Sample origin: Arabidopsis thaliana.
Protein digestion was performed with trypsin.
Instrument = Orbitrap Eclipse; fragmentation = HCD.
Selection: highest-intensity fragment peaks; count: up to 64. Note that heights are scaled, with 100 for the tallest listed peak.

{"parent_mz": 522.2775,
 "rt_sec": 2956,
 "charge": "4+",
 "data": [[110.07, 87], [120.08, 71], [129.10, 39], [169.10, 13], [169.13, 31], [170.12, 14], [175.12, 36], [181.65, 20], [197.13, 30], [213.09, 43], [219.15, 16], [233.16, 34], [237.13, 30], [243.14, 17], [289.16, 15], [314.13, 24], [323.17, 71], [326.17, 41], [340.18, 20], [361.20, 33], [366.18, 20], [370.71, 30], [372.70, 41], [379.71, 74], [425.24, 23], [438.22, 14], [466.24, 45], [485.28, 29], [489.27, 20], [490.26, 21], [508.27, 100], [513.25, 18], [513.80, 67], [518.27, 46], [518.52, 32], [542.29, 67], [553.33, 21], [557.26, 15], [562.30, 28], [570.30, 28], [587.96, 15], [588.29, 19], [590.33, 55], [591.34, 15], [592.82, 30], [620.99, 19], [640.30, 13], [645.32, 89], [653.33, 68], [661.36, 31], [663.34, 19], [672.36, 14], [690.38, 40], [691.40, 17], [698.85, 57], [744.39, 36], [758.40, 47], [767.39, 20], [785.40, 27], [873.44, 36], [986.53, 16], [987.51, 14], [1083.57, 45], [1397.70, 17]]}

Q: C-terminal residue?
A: Arginine, i.e. R.

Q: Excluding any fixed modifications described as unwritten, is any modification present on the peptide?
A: None.

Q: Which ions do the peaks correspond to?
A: 110.07 imm H, 120.08 imm F, 169.13 internal PV-CO, 175.12 y1, 197.13 internal PV, 213.09 internal PD, 237.13 internal VH, 314.13 internal PDT, 323.17 y4(2+), 326.17 internal PVE, 340.18 internal PLE, 361.20 y2, 366.18 internal EVH, 372.70 y5(2+), 425.24 internal PVEV, 466.24 y11(3+), 490.26 y3-H2O, 508.27 y3, 542.29 y8(2+), 553.33 b5, 562.30 internal PVEVH, 587.96 y14(3+), 588.29 y14(3+) isotope, 592.82 y9(2+), 620.99 y15(3+), 645.32 y4, 653.33 y16(3+), 663.34 b12-NH3(2+), 690.38 b6, 698.85 y11(2+), 744.39 y5, 767.39 y12(2+), 873.44 y6, 986.53 y7, 1083.57 y8

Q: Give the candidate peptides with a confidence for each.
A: KPVEVHPDTPLEVHFWR (confidence 99%)

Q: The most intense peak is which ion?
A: At m/z 508.27 the ion is y3, which denotes the last 3 residues (FWR), charge 1+.

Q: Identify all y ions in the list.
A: y1, y2, y3, y4, y5, y6, y7, y8, y9, y11, y12, y14, y15 and y16.